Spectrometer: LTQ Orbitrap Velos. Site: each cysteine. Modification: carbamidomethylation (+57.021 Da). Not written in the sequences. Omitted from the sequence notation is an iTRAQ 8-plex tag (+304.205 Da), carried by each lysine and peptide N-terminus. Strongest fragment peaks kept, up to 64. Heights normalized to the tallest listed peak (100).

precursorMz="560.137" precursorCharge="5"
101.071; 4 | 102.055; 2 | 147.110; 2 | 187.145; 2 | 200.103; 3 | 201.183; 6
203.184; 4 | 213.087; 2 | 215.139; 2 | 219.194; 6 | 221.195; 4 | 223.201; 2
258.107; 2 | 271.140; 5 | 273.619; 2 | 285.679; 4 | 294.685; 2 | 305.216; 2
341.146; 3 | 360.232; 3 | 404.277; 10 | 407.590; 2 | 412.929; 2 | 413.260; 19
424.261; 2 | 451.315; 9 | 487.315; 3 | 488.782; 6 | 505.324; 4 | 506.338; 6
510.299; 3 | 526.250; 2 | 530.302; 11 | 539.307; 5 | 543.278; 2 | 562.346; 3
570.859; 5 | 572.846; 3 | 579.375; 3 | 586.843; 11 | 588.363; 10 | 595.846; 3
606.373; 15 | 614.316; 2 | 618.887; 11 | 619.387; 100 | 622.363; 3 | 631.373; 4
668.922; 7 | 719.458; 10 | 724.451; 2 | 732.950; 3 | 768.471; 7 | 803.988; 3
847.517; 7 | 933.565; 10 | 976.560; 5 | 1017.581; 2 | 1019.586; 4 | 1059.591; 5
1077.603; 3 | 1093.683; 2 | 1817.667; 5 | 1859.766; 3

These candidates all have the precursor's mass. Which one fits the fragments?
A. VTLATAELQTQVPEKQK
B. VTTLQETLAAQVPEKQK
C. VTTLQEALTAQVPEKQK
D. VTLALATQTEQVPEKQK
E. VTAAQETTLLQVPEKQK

The answer is VTTLQETLAAQVPEKQK, option B.

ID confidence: high
Fragment assignments: 101.071 [imm Q]; 102.055 [imm E]; 187.145 [int(TL-CO)]; 200.103 [int(AQ)]; 215.139 [int(TL)]; 258.107 [int(QE)]; 271.140 [int(AAQ)]; 305.216 [intact tag]; 404.277 [b1]; 413.260 [y5^3]; 451.315 [y1]; 487.315 [b2-H2O]; 505.324 [b2]; 506.338 [y3^2]; 562.346 [y2-NH3]; 570.859 [y4^2]; 579.375 [y2]; 588.363 [b3-H2O]; 606.373 [b3]; 619.387 [y5^2]; 668.922 [y6^2]; 719.458 [b4]; 732.950 [y7^2]; 768.471 [y8^2]; 803.988 [y9^2]; 847.517 [b5]; 976.560 [b6]; 1059.591 [b7-H2O]; 1077.603 [b7]